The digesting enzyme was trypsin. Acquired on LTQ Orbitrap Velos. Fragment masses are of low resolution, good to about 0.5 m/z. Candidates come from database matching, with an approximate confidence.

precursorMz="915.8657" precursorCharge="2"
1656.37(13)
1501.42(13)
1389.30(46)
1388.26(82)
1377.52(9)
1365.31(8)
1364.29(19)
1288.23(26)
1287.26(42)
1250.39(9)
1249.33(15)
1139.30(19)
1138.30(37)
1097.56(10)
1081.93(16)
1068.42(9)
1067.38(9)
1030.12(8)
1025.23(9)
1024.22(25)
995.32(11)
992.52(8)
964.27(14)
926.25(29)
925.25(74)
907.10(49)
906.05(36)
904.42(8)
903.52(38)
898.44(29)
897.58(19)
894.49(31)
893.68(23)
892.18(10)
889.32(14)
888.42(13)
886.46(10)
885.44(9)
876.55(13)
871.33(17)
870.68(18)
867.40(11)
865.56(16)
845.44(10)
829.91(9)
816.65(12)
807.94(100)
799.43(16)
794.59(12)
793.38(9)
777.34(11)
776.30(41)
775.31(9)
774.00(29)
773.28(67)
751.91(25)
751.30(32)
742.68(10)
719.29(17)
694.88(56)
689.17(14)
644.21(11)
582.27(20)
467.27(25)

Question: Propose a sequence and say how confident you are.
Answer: {"TDIITC[Methylthio]NVC[Methylthio]GHDYER": "99%"}

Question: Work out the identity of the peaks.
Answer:
y3 467.27
y4 582.27
y10(2+) 644.21
y11(2+) 694.88
y5 719.29
y12(2+) 751.30
y6 776.30
y6+i 777.34
y13(2+) 807.94
y14(2+) 865.56
b8-18 888.42
b8-17 889.32
precursor-18(2+) 907.10
y7 925.25
y7+i 926.25
y8 1024.22
y8+i 1025.23
y9 1138.30
y9+i 1139.30
b11 1249.33
b11+i 1250.39
y10 1287.26
y10+i 1288.23
b12 1364.29
b12+i 1365.31
y11 1388.26
y11+i 1389.30
y12 1501.42
b14 1656.37

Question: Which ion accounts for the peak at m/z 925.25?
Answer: m/z 925.25, ion y7, the last 7 residues (CGHDYER), charge 1+.

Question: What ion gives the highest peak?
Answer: m/z 807.94 is y13(2+): the last 13 residues (IITCNVCGHDYER), charge 2+.

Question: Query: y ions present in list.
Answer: y3, y4, y5, y6, y7, y8, y9, y10, y11, y12, y13 and y14.

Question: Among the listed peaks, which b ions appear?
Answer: b11, b12 and b14.